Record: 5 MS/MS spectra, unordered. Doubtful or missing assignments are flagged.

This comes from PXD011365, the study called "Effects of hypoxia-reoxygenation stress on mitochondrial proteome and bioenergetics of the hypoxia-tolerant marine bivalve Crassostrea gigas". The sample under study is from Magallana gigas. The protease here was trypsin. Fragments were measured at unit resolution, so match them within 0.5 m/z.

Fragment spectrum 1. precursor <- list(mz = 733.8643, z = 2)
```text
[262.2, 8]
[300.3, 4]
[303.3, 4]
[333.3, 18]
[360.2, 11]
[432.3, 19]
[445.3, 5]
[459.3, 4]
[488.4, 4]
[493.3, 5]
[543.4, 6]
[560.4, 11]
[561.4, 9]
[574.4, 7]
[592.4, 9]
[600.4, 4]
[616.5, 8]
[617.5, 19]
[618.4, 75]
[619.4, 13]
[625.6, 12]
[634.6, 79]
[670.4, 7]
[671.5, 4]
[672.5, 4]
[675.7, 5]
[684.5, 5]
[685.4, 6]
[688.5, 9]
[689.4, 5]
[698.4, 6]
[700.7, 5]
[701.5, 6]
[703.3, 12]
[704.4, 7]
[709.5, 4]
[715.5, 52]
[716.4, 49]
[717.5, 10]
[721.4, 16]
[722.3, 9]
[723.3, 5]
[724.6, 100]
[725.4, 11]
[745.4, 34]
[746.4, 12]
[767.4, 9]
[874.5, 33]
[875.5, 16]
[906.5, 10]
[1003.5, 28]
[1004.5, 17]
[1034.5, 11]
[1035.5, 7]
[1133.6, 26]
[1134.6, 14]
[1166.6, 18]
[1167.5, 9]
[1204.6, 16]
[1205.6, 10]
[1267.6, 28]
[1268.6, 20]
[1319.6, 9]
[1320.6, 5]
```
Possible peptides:
  VVTYEEGQQVADK picked at isotope +1 (prob. 99%)
Annotated peaks:
```text
[262.2, 8] "y2"
[300.3, 4] "b3"
[303.3, 4] "unknown"
[333.3, 18] "y3"
[360.2, 11] "unknown"
[432.3, 19] "y4"
[445.3, 5] "b4-H2O"
[459.3, 4] "unknown"
[488.4, 4] "unknown"
[493.3, 5] "y9-H2O++"
[543.4, 6] "y5-NH3"
[560.4, 11] "y5"
[561.4, 9] "unknown"
[574.4, 7] "b5-H2O"
[592.4, 9] "b5"
[600.4, 4] "unknown"
[616.5, 8] "unknown"
[617.5, 19] "unknown"
[618.4, 75] "unknown"
[619.4, 13] "unknown"
[625.6, 12] "unknown"
[634.6, 79] "y11++"
[670.4, 7] "y6-H2O"
[671.5, 4] "y6-H2O M+1"
[672.5, 4] "unknown"
[675.7, 5] "unknown"
[684.5, 5] "unknown"
[685.4, 6] "unknown"
[688.5, 9] "y6"
[689.4, 5] "unknown"
[698.4, 6] "unknown"
[700.7, 5] "unknown"
[701.5, 6] "unknown"
[703.3, 12] "unknown"
[704.4, 7] "unknown"
[709.5, 4] "unknown"
[715.5, 52] "unknown"
[716.4, 49] "unknown"
[717.5, 10] "unknown"
[721.4, 16] "b6"
[722.3, 9] "b6 M+1"
[723.3, 5] "unknown"
[724.6, 100] "precursor-H2O++"
[725.4, 11] "unknown"
[745.4, 34] "y7"
[746.4, 12] "y7 M+1"
[767.4, 9] "unknown"
[874.5, 33] "y8"
[875.5, 16] "y8 M+1"
[906.5, 10] "b8"
[1003.5, 28] "y9"
[1004.5, 17] "y9 M+1"
[1034.5, 11] "b9"
[1035.5, 7] "b9 M+1"
[1133.6, 26] "b10"
[1134.6, 14] "b10 M+1"
[1166.6, 18] "y10"
[1167.5, 9] "y10 M+1"
[1204.6, 16] "b11"
[1205.6, 10] "b11 M+1"
[1267.6, 28] "y11"
[1268.6, 20] "y11 M+1"
[1319.6, 9] "b12"
[1320.6, 5] "b12 M+1"
```

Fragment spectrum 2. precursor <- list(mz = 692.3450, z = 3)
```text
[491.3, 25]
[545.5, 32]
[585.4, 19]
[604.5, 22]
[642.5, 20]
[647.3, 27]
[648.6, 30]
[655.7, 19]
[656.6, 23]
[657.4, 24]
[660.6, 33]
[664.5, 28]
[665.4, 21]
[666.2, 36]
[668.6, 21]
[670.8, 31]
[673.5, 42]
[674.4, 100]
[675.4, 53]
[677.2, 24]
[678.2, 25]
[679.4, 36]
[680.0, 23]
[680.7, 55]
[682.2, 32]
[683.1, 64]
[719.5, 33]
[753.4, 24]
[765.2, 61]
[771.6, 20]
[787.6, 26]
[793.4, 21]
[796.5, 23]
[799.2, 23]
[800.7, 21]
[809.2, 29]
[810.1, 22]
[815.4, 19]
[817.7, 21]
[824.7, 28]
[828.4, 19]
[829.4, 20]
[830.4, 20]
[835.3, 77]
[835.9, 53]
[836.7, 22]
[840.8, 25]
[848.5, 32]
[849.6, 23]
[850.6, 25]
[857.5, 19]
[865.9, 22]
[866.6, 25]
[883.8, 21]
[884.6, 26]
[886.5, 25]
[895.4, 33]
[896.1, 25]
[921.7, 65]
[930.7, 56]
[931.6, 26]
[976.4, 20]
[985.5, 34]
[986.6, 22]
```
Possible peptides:
  DVELQTEAVLQEDLDTQK picked at isotope +1 (prob. 99%)
Annotated peaks:
```text
[491.3, 25] "y4"
[545.5, 32] "y9++"
[585.4, 19] "b5"
[604.5, 22] "y5"
[642.5, 20] "unknown"
[647.3, 27] "unknown"
[648.6, 30] "unknown"
[655.7, 19] "unknown"
[656.6, 23] "unknown"
[657.4, 24] "unknown"
[660.6, 33] "unknown"
[664.5, 28] "unknown"
[665.4, 21] "unknown"
[666.2, 36] "unknown"
[668.6, 21] "unknown"
[670.8, 31] "unknown"
[673.5, 42] "unknown"
[674.4, 100] "unknown"
[675.4, 53] "unknown"
[677.2, 24] "unknown"
[678.2, 25] "unknown"
[679.4, 36] "unknown"
[680.0, 23] "unknown"
[680.7, 55] "unknown"
[682.2, 32] "unknown"
[683.1, 64] "unknown"
[719.5, 33] "y6"
[753.4, 24] "unknown"
[765.2, 61] "unknown"
[771.6, 20] "unknown"
[787.6, 26] "unknown"
[793.4, 21] "unknown"
[796.5, 23] "unknown"
[799.2, 23] "unknown"
[800.7, 21] "unknown"
[809.2, 29] "unknown"
[810.1, 22] "unknown"
[815.4, 19] "b7"
[817.7, 21] "unknown"
[824.7, 28] "unknown"
[828.4, 19] "unknown"
[829.4, 20] "unknown"
[830.4, 20] "unknown"
[835.3, 77] "unknown"
[835.9, 53] "unknown"
[836.7, 22] "unknown"
[840.8, 25] "unknown"
[848.5, 32] "y7"
[849.6, 23] "unknown"
[850.6, 25] "unknown"
[857.5, 19] "unknown"
[865.9, 22] "unknown"
[866.6, 25] "unknown"
[883.8, 21] "unknown"
[884.6, 26] "unknown"
[886.5, 25] "b8"
[895.4, 33] "unknown"
[896.1, 25] "unknown"
[921.7, 65] "unknown"
[930.7, 56] "y16++"
[931.6, 26] "unknown"
[976.4, 20] "y8"
[985.5, 34] "b9"
[986.6, 22] "b9 M+1"
```

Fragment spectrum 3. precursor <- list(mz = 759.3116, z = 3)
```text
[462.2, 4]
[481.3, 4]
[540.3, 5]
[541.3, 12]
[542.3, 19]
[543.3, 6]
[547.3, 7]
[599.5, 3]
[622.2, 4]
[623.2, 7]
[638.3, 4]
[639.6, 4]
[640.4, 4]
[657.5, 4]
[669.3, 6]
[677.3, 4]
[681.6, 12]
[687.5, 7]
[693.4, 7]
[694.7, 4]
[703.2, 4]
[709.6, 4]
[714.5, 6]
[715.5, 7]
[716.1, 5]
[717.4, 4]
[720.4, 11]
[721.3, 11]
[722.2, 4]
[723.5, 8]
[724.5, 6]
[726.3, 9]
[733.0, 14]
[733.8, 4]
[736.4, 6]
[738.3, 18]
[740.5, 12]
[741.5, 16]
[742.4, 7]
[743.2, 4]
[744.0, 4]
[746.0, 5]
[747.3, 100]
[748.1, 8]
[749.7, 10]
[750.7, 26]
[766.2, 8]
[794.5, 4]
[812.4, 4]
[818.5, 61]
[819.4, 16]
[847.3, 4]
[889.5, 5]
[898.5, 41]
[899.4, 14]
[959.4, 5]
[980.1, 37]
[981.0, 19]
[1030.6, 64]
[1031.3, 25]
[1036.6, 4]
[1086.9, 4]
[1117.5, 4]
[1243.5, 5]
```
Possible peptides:
  NTTYC[Carbamidomethyl]PPGHYYEVC[Carbamidomethyl]DQDR picked at isotope +1 (prob. 99%)
Annotated peaks:
```text
[462.2, 4] "unknown"
[481.3, 4] "unknown"
[540.3, 5] "unknown"
[541.3, 12] "unknown"
[542.3, 19] "unknown"
[543.3, 6] "unknown"
[547.3, 7] "unknown"
[599.5, 3] "unknown"
[622.2, 4] "b5-H2O"
[623.2, 7] "b5-NH3"
[638.3, 4] "unknown"
[639.6, 4] "unknown"
[640.4, 4] "b5"
[657.5, 4] "unknown"
[669.3, 6] "unknown"
[677.3, 4] "unknown"
[681.6, 12] "unknown"
[687.5, 7] "unknown"
[693.4, 7] "unknown"
[694.7, 4] "unknown"
[703.2, 4] "unknown"
[709.6, 4] "unknown"
[714.5, 6] "unknown"
[715.5, 7] "unknown"
[716.1, 5] "unknown"
[717.4, 4] "unknown"
[720.4, 11] "b6-NH3"
[721.3, 11] "y11++ or y17+++"
[722.2, 4] "unknown"
[723.5, 8] "unknown"
[724.5, 6] "unknown"
[726.3, 9] "unknown"
[733.0, 14] "unknown"
[733.8, 4] "unknown"
[736.4, 6] "unknown"
[738.3, 18] "unknown"
[740.5, 12] "unknown"
[741.5, 16] "unknown"
[742.4, 7] "unknown"
[743.2, 4] "unknown"
[744.0, 4] "unknown"
[746.0, 5] "unknown"
[747.3, 100] "unknown"
[748.1, 8] "unknown"
[749.7, 10] "unknown"
[750.7, 26] "unknown"
[766.2, 8] "unknown"
[794.5, 4] "unknown"
[812.4, 4] "unknown"
[818.5, 61] "y13++"
[819.4, 16] "unknown"
[847.3, 4] "unknown"
[889.5, 5] "unknown"
[898.5, 41] "y14++"
[899.4, 14] "unknown"
[959.4, 5] "unknown"
[980.1, 37] "y15++"
[981.0, 19] "unknown"
[1030.6, 64] "y16++"
[1031.3, 25] "unknown"
[1036.6, 4] "unknown"
[1086.9, 4] "unknown"
[1117.5, 4] "unknown"
[1243.5, 5] "unknown"
```

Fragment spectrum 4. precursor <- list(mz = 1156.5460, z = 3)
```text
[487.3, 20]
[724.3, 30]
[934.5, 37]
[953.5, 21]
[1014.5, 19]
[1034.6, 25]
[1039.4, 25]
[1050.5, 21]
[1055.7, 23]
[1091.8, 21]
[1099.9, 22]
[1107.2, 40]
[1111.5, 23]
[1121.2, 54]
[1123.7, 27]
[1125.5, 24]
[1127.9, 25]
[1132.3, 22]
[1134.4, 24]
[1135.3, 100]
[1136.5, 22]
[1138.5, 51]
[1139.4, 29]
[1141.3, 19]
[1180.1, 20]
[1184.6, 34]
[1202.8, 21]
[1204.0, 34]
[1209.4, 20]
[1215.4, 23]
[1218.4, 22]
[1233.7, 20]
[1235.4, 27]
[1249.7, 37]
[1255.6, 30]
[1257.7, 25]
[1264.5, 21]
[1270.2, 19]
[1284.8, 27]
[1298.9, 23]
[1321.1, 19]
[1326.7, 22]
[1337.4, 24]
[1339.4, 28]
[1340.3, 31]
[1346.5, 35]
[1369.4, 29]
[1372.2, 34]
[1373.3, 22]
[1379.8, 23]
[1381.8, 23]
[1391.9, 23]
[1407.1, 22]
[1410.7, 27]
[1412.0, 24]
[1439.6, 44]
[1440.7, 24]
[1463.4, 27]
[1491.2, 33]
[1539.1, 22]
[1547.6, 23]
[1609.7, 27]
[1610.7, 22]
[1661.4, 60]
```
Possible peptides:
  DALNEYAYDAELAGLSYDLMN[Deamidated]TVC[Carbamidomethyl]GMVLQVK (prob. 75%)
Annotated peaks:
```text
[487.3, 20] "y4"
[724.3, 30] "unknown"
[934.5, 37] "y8"
[953.5, 21] "unknown"
[1014.5, 19] "unknown"
[1034.6, 25] "unknown"
[1039.4, 25] "unknown"
[1050.5, 21] "y19++"
[1055.7, 23] "unknown"
[1091.8, 21] "unknown"
[1099.9, 22] "unknown"
[1107.2, 40] "y20++"
[1111.5, 23] "unknown"
[1121.2, 54] "unknown"
[1123.7, 27] "unknown"
[1125.5, 24] "unknown"
[1127.9, 25] "unknown"
[1132.3, 22] "unknown"
[1134.4, 24] "unknown"
[1135.3, 100] "unknown"
[1136.5, 22] "unknown"
[1138.5, 51] "unknown"
[1139.4, 29] "unknown"
[1141.3, 19] "unknown"
[1180.1, 20] "unknown"
[1184.6, 34] "unknown"
[1202.8, 21] "unknown"
[1204.0, 34] "unknown"
[1209.4, 20] "unknown"
[1215.4, 23] "unknown"
[1218.4, 22] "unknown"
[1233.7, 20] "unknown"
[1235.4, 27] "unknown"
[1249.7, 37] "y11"
[1255.6, 30] "b11"
[1257.7, 25] "unknown"
[1264.5, 21] "y23++"
[1270.2, 19] "unknown"
[1284.8, 27] "unknown"
[1298.9, 23] "unknown"
[1321.1, 19] "unknown"
[1326.7, 22] "unknown"
[1337.4, 24] "unknown"
[1339.4, 28] "unknown"
[1340.3, 31] "unknown"
[1346.5, 35] "y24++"
[1369.4, 29] "unknown"
[1372.2, 34] "unknown"
[1373.3, 22] "unknown"
[1379.8, 23] "unknown"
[1381.8, 23] "y25++"
[1391.9, 23] "unknown"
[1407.1, 22] "unknown"
[1410.7, 27] "unknown"
[1412.0, 24] "unknown"
[1439.6, 44] "b13"
[1440.7, 24] "b13 M+1"
[1463.4, 27] "y26++"
[1491.2, 33] "b27++"
[1539.1, 22] "unknown"
[1547.6, 23] "b28++"
[1609.7, 27] "b15"
[1610.7, 22] "b15 M+1"
[1661.4, 60] "b30++"
```

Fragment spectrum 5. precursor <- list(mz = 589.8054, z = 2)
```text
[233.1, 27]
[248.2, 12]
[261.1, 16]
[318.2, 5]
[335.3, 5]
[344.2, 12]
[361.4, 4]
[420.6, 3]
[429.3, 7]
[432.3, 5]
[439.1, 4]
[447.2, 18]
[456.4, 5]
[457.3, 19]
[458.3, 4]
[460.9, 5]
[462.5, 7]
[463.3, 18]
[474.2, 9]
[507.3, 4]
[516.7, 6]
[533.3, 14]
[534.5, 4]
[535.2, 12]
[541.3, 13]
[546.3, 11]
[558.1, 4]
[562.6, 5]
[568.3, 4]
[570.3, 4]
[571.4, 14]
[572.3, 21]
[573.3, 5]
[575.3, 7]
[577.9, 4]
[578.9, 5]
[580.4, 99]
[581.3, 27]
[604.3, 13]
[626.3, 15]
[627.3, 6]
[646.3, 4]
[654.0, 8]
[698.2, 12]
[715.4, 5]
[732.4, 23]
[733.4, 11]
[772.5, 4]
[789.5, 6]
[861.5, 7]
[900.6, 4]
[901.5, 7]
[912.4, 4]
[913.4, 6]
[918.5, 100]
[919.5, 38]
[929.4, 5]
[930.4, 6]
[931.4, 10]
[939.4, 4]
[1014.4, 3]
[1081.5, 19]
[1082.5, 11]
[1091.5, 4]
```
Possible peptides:
  PYGEQATALTK (prob. 99%)
Annotated peaks:
```text
[233.1, 27] "a2"
[248.2, 12] "y2"
[261.1, 16] "b2"
[318.2, 5] "b3"
[335.3, 5] "unknown"
[344.2, 12] "y3-NH3"
[361.4, 4] "y3"
[420.6, 3] "unknown"
[429.3, 7] "b4-H2O"
[432.3, 5] "y4"
[439.1, 4] "unknown"
[447.2, 18] "b4"
[456.4, 5] "unknown"
[457.3, 19] "unknown"
[458.3, 4] "unknown"
[460.9, 5] "unknown"
[462.5, 7] "unknown"
[463.3, 18] "unknown"
[474.2, 9] "unknown"
[507.3, 4] "unknown"
[516.7, 6] "unknown"
[533.3, 14] "y5"
[534.5, 4] "y5 M+1"
[535.2, 12] "unknown"
[541.3, 13] "y10++"
[546.3, 11] "unknown"
[558.1, 4] "unknown"
[562.6, 5] "unknown"
[568.3, 4] "unknown"
[570.3, 4] "unknown"
[571.4, 14] "unknown"
[572.3, 21] "unknown"
[573.3, 5] "unknown"
[575.3, 7] "b5"
[577.9, 4] "unknown"
[578.9, 5] "unknown"
[580.4, 99] "precursor-H2O++"
[581.3, 27] "unknown"
[604.3, 13] "y6"
[626.3, 15] "unknown"
[627.3, 6] "unknown"
[646.3, 4] "b6"
[654.0, 8] "unknown"
[698.2, 12] "unknown"
[715.4, 5] "y7-NH3"
[732.4, 23] "y7"
[733.4, 11] "y7 M+1"
[772.5, 4] "unknown"
[789.5, 6] "unknown"
[861.5, 7] "y8"
[900.6, 4] "y9-H2O"
[901.5, 7] "y9-NH3"
[912.4, 4] "unknown"
[913.4, 6] "b9-H2O"
[918.5, 100] "y9"
[919.5, 38] "y9 M+1"
[929.4, 5] "unknown"
[930.4, 6] "unknown"
[931.4, 10] "b9"
[939.4, 4] "unknown"
[1014.4, 3] "b10-H2O"
[1081.5, 19] "y10"
[1082.5, 11] "y10 M+1"
[1091.5, 4] "unknown"
```